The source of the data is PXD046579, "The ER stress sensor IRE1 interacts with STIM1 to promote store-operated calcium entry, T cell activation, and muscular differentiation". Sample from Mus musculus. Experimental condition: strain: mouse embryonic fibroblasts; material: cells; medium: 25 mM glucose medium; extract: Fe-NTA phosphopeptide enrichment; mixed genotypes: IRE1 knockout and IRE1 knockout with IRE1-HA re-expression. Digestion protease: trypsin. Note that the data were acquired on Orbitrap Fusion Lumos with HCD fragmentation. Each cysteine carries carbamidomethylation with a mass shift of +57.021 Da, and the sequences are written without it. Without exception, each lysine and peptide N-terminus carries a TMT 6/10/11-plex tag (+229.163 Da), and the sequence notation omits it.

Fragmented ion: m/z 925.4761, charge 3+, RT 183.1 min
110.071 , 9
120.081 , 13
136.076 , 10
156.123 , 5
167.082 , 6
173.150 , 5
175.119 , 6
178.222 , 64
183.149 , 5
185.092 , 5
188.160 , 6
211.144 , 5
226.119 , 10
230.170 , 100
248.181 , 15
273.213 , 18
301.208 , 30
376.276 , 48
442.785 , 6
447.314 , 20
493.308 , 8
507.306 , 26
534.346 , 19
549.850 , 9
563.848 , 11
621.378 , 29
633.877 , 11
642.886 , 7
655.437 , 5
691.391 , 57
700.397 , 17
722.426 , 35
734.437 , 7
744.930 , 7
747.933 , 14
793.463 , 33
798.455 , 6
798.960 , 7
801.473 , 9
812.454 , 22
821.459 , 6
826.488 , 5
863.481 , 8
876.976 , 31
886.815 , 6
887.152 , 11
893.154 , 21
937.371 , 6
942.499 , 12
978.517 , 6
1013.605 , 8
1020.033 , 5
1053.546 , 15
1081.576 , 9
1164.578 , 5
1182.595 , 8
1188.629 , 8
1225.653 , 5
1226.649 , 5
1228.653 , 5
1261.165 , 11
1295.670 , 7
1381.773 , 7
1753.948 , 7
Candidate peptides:
- APKEELAS(ph)DLEEMATSSAK: 99%
Modifications: phosphorylation on S8; Elemental formula: C107[13C]12H200N24[15N]3O43PS; Calculated monoisotopic mass: 2773.4065 Da; Intensity explained: 61%; Backbone bonds with an ion: 13 of 18; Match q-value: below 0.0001
Explained peaks: 376.28 = y1 +K; 447.31 = y2 +A; 534.35 = y3 +S; 621.38 = y4 +S; 722.43 = y5 +T; 793.46 = y6 +A; 1053.55 = y8 +EM; 1182.60 = y9 +E; 1295.67 = y10 +L; 301.21 = b1 +A; 442.79 = b4^2 +PKE; 1013.61 = b5 +E; 507.31 = b5^2; 563.85 = b6^2 +L; 1188.63 = y18-H3PO4^2; 633.88 = b8-H3PO4^2; 1381.77 = b9-H3PO4; 691.39 = b9-H3PO4^2; 747.93 = b10-H3PO4^2; 812.45 = b11-H3PO4^2; 876.98 = b12-H3PO4^2; 942.50 = b13-H3PO4^2; 273.21 = a1; 826.49 = int PKEEL; 230.17 = whole tag